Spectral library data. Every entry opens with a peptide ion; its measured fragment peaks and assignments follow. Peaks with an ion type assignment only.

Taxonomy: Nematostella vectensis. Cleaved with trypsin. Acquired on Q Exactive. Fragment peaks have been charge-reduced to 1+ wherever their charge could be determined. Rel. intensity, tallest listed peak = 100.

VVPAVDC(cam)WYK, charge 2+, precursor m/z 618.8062
129.102 17 y1-H2O
130.086 5 y1-NH3
136.076 11 Imm-Y
141.102 17 PA-CO internal
147.113 12 y1
159.091 5 Imm-W
169.097 27 PA internal
171.149 27 a2
199.144 10 b2
268.166 4 VPA internal
310.175 3 y2
383.193 6 PAVD internal
496.254 1 y3
656.287 10 y4
771.313 11 y5
870.381 24 y6
941.418 19 y7
1038.470 100 y8
How sure: very high, 99%

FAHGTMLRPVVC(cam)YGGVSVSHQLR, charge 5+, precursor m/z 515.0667
187.109 6 VS internal
195.089 3 HG internal
197.128 3 PV internal
214.118 4 GGV internal
221.092 3 YG internal
225.098 3 SH internal
244.128 3 GVS internal
278.114 6 YGG internal
288.203 5 y2
301.151 12 GGVS internal
338.161 3 b3-H2O
356.172 18 b3
413.194 2 b4
416.261 11 y3
546.790 4 b10-H2O++
553.320 28 y4
601.817 16 y11++
640.351 88 y5
645.287 2 b6
739.421 23 y6
808.441 3 y7-H2O
809.429 4 y7-NH3
823.902 3 b15++
826.453 100 y7
914.466 12 b8
925.519 12 y8
982.542 25 y9
1022.544 3 y10-NH3
1039.563 63 y10
1082.593 19 a10
1110.588 74 b10
1191.645 8 b11-H2O
1209.655 90 b11
1341.692 17 a12
1351.664 4 b12-H2O
1362.660 4 y12
1369.686 45 b12
How sure: very high, 99%

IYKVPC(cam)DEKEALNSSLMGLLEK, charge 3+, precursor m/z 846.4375
197.129 1 VP internal
249.160 12 a2
258.092 2 PC(cam) internal
258.145 2 y2-H2O
276.157 1 y2
277.155 5 b2
292.166 7 YK internal
373.119 3 PC(cam)D internal
389.241 5 y3
391.236 2 YKV internal
405.250 8 b3
476.322 2 a4
486.309 7 b4-H2O
502.161 5 PC(cam)DE internal
504.318 36 b4
559.350 8 y5
630.254 2 PC(cam)DEK internal
690.384 2 y6
754.386 2 y20+++
759.294 2 PC(cam)DEKE internal
803.466 8 y7
808.748 2 y21+++
822.436 4 y15-H2O++
890.508 1 y8
968.976 2 y17++
977.535 6 y9
1009.002 1 y18-NH3++
1009.495 6 b18-H2O++
1058.513 2 y19-NH3++
1073.567 1 y10-H2O
1091.577 15 y10
1204.669 1 y11
1275.686 3 y12
1404.757 4 y13
2033.986 100 y18
2133.064 16 y19
2261.165 10 y20
How sure: very high, 99%

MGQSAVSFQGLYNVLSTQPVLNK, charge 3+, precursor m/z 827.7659
173.129 7 LS-CO internal
186.124 13 NV-CO internal
189.069 3 b2
197.129 11 PV internal
201.123 7 LS internal
214.119 2 NV internal
216.097 2 QS internal
226.118 6 QP internal
230.113 3 TQ internal
258.145 5 SAV internal
261.156 28 y2
276.133 6 FQ internal
278.113 20 YN internal
310.211 8 PVL internal
317.125 15 b3
374.241 20 y3
377.182 9 YNV internal
404.158 3 b4
420.187 3 SFQG internal
424.255 6 PVLN internal
457.187 6 b5-H2O
475.195 11 b5
546.271 3 a6
553.336 7 y5-NH3
556.259 6 b6-H2O
557.246 3 b6-NH3
570.362 100 y5
574.266 29 b6
661.295 7 b7
681.396 16 y6-NH3
799.466 25 y7
886.499 88 y8
936.413 3 b9
975.441 2 b10-H2O
993.444 18 b10
999.583 91 y9
1088.509 7 b11-H2O
1098.633 7 y10
1106.508 28 b11
1212.692 14 y11
1269.593 3 b12
1366.602 3 b13-NH3
1375.750 6 y12
1383.646 8 b13
1482.709 7 b14
How sure: very high, 99%

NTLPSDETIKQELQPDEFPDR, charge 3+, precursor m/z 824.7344
175.119 8 y1
185.092 1 PS internal
188.103 8 a2
198.087 11 b2-H2O
199.072 2 b2-NH3
213.087 2 PD internal
215.139 1 TL internal
216.098 21 b2
226.119 2 QP internal
242.149 2 LQ internal
273.120 4 y2-NH3
300.120 2 PSD internal
311.171 10 b3-H2O
329.181 7 b3
370.166 1 y3-NH3
387.202 6 y3
429.160 5 PSDE internal
534.269 7 y4
643.292 6 PSDETI internal
663.310 12 y5
751.363 4 y12++
778.342 3 y6
875.387 51 y7
914.455 2 y15-NH3++
986.429 5 y8-NH3
1003.450 8 y8
1023.992 3 y17++
1063.503 3 y18-H2O++
1116.531 7 y9
1245.577 7 y10
1356.615 3 y11-NH3
1373.629 9 y11
1501.730 10 y12
1844.900 4 y15
1959.932 3 y16
2126.981 12 y18-NH3
2144.010 100 y18
2257.099 8 y19
How sure: very high, 99%

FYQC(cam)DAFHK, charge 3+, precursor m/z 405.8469
84.045 10 Imm-Q-NH3
84.081 22 Imm-K-NH3
88.040 5 Imm-D
101.071 6 Imm-Q
110.072 17 Imm-H
120.081 100 Imm-F
129.102 19 y1-H2O
130.087 10 y1-NH3
133.043 4 Imm-C(cam)
136.076 53 Imm-Y
147.113 18 y1
243.133 2 y4-NH3++
266.161 6 y2-H2O
283.143 11 a2
284.173 4 y2
285.133 2 FH internal
292.129 5 YQ internal
311.138 1 b2
431.242 5 y3
439.194 1 b3
444.194 6 y7-H2O++
502.281 2 y4
617.304 2 y5
777.333 6 y6
888.371 12 y7-NH3
How sure: very high, 99%